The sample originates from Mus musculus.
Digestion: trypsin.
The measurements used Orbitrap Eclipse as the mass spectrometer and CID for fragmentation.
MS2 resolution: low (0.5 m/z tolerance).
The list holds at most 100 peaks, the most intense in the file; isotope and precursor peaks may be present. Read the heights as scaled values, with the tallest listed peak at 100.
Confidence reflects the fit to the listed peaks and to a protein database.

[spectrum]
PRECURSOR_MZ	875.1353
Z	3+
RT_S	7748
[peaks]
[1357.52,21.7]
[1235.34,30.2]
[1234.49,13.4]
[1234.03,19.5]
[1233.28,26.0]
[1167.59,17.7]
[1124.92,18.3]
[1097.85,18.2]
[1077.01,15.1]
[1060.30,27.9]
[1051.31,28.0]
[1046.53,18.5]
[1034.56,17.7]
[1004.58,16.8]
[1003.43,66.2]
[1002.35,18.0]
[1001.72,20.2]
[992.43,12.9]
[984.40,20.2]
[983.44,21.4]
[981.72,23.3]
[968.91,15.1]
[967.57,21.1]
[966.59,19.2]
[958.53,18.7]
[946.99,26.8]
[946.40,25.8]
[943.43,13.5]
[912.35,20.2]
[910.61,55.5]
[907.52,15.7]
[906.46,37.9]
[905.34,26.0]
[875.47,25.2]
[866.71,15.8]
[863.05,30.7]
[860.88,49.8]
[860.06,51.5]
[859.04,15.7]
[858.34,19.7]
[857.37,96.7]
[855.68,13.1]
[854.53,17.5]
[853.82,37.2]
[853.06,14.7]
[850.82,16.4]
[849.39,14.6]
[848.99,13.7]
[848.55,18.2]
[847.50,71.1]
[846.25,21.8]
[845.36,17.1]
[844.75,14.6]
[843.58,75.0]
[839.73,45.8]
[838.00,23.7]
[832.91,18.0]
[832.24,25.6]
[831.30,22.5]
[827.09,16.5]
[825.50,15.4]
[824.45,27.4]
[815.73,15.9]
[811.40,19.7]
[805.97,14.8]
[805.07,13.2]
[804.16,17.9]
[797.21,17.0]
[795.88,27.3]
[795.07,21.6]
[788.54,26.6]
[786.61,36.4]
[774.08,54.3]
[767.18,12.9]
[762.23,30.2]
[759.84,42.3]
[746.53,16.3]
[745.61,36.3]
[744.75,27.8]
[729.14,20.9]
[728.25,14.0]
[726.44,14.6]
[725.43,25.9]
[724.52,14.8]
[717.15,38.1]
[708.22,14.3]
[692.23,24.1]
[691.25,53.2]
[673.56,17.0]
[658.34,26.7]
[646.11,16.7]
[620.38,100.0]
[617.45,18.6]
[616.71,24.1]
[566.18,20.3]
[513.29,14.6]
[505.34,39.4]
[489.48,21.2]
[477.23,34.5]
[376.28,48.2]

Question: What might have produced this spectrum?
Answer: [TMT6plex]-AEIDRAFAEAAGSAETLSVEK[TMT6plex]
Confidence in the match: 99%

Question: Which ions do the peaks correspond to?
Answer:
376.28	y1
505.34	y2
658.34	b4
691.25	y4
692.23	y4 M+1
759.84	b13++
860.06	b15++
905.34	y16++ or y6
910.61	b16++
983.44	y17++
1034.56	y7
1060.30	b19++
1097.85	y19++
1124.92	b20++